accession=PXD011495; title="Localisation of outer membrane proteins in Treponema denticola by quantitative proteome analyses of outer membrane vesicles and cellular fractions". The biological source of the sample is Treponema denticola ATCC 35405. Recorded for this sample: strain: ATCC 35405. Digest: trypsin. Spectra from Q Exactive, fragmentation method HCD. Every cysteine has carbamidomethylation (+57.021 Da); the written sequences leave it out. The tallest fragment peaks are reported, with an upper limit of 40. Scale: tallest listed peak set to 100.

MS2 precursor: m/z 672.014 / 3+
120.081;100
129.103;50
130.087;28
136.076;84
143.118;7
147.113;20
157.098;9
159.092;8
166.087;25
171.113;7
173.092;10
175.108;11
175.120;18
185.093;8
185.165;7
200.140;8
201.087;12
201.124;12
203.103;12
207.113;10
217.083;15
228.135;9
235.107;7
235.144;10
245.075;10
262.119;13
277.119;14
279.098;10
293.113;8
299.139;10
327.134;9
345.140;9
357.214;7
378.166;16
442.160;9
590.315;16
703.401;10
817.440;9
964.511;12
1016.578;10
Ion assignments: y1+ 147.11, y5+ 590.32, y6+ 703.40, y7+ 817.44, y8+ 964.51, b2+ 203.10, y1-H2O+ 129.10, y1-NH3+ 130.09, y3-NH3+ 357.21, b2-H2O+ 185.09, a2+ 175.11, internal SEQ 345.14, F immonium 120.08
Best candidate: TTEDKFNTIFNLSEQVK [0.90]
Elemental formula: C89H140N22O31
Matched intensity: 44%
Cleavages seen: 6 of 16